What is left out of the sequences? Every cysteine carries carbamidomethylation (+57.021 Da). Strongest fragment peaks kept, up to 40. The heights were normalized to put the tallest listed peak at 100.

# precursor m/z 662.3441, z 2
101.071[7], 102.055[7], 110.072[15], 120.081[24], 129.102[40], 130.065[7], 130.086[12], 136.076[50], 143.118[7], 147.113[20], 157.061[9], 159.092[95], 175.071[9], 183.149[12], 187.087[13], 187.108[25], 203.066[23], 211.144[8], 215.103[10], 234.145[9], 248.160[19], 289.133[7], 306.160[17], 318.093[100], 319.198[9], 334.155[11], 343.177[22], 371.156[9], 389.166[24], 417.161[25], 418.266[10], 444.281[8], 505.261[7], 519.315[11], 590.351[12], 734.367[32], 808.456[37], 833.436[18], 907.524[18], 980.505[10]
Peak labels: y1 = 147.113, y2 = 248.160, y4 = 418.266, y5 = 519.315, y6 = 590.351, y8 = 808.456, y9 = 907.524, b2 = 203.066, b3 = 318.093, b4 = 417.161, y1-H2O = 129.102, y1-NH3 = 130.086, a2 = 175.071, a4 = 389.166, immonium F = 120.081
Sequence: SDDVVFAATGITK (99%)
Formula: C58H94N14O21 | Precursor error: +1.4 ppm | Cleavages seen: 9 of 12 | Source protein: Fructose-1,6-bisphosphatase (glpX, B6EPL8) | Protein's organism: Aliivibrio salmonicida | Measured neutral mass: 1322.674 Da | Stretches of unproven order: S1-D2, F6-A7, G10-I11

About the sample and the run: Sample: Aliivibrio salmonicida LFI1238. Conditions of this sample: strain: LFI1238; medium: minimal medium with 1% beta-chitin as sole carbon source; time: mid-exponential phase. Protein cleavage by trypsin. Tandem mass spectra were obtained on Q Exactive by means of HCD fragmentation.